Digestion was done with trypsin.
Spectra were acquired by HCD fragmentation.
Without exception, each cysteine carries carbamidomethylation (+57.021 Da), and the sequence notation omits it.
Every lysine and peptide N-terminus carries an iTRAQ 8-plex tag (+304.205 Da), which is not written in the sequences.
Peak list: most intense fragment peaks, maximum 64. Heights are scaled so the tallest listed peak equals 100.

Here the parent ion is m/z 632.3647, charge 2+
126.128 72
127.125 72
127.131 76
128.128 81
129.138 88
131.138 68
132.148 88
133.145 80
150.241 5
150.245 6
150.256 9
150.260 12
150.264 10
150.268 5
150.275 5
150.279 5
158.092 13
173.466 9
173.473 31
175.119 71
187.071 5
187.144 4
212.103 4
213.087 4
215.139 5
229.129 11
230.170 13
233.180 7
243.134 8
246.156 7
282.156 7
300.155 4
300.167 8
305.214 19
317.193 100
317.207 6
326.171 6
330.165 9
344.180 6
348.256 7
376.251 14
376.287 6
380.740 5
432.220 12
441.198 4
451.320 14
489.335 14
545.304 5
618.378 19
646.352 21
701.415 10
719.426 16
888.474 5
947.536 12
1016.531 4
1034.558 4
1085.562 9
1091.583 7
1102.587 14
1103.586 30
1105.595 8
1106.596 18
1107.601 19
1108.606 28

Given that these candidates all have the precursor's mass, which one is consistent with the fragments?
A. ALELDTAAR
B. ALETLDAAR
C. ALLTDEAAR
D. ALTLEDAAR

B, peptide ALETLDAAR. Matched b and y ions per candidate: 9 for A, 12 for B, 7 for C and 8 for D.

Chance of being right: 99%
Fragment ions:
y1: 175.119
y2: 246.156
y3: 317.193
y4: 432.220
y5: 545.304
y6: 646.352
y8: 888.474
b1: 376.251
b2: 489.335
b3: 618.378
b4: 719.426
b6: 947.536
y1-NH3: 158.092
y2-NH3: 229.129
y3-NH3: 300.167
b4-H2O: 701.415
a1: 348.256
internal LDA: 300.155
internal LET-H2O: 326.171
internal TLD: 330.165
internal LET: 344.180
whole tag: 305.214